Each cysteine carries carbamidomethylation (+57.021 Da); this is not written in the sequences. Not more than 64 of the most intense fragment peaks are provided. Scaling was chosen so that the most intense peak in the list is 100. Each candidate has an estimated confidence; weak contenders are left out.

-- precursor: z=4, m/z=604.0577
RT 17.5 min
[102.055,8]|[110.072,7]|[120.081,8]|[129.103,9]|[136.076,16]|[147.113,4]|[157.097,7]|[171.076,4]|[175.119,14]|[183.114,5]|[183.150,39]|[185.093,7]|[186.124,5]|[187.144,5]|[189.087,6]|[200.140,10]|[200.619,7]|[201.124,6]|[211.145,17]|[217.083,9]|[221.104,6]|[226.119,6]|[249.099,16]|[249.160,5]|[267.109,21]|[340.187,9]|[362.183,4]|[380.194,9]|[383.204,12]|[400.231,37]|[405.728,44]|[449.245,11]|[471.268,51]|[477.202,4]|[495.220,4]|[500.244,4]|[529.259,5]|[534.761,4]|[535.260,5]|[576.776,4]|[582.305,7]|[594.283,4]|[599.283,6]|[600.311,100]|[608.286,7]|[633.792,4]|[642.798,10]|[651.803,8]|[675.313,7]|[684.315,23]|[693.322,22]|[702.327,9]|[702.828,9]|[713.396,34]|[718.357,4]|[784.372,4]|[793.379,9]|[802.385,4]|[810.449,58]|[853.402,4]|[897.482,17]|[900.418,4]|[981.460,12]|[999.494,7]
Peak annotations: 175.119 y(1) +R | 400.231 y(3) +PQ | 200.619 y(3)^2 | 471.268 y(4) +A | 600.311 y(5) +E | 713.396 y(6) +I | 810.449 y(7) +P | 405.728 y(7)^2 | 897.482 y(8) +S | 449.245 y(8)^2 | 267.109 b(2) +EH | 380.194 b(3) +L | 495.220 b(4) +D | 900.418 b(7) +KYN | 999.494 b(8) +V | 500.244 b(8)^2 | 608.286 b(10)^2 +SE | 651.803 b(11)^2 +S | 702.327 b(12)^2 +T | 802.385 b(14)^2 +IS | 535.260 b(14)^3 | 383.204 y(3)-17 | 582.305 y(5)-18 | 249.099 b(2)-18 | 362.183 b(3)-18 | 534.761 b(9)-18^2 | 599.283 b(10)-18^2 | 642.798 b(11)-18^2 | 693.322 b(12)-18^2 | 793.379 b(14)-18^2 | 102.055 a(1) | 157.097 internal SP-28 | 171.076 internal ST-18 | 183.114 internal IS-18 | 183.150 internal PI-28 | 185.093 internal SP | 189.087 internal ST | 201.124 internal IS | 211.145 internal PI | 217.083 internal SE | 226.119 internal PQ | 340.187 internal PIE | 110.072 imm H | 136.076 imm Y | 702.828 b(12)^2 13C
Potential peptides: {"EHLDKYNVSESTISPIEAPQR": "99%"}
Modified residues: none
Calculated mass: 2412.1921 Da
Mass error: +4.0 ppm
Share of listed intensity explained: 85%
Protein: ATP synthase-associated protein, putative (PF3D7_1417900, C6S3H7)
Position in protein: 94-114
Species: Plasmodium falciparum
Precursor neutral mass: 2412.202 Da
Order taken from the database: E1-H2, K5-N7, S9-E10, P19-Q20

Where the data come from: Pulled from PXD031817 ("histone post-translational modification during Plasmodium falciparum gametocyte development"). Source organism: Plasmodium falciparum 3D7. Digestion protease: trypsin. The experiment used Q Exactive Plus as its mass spectrometer.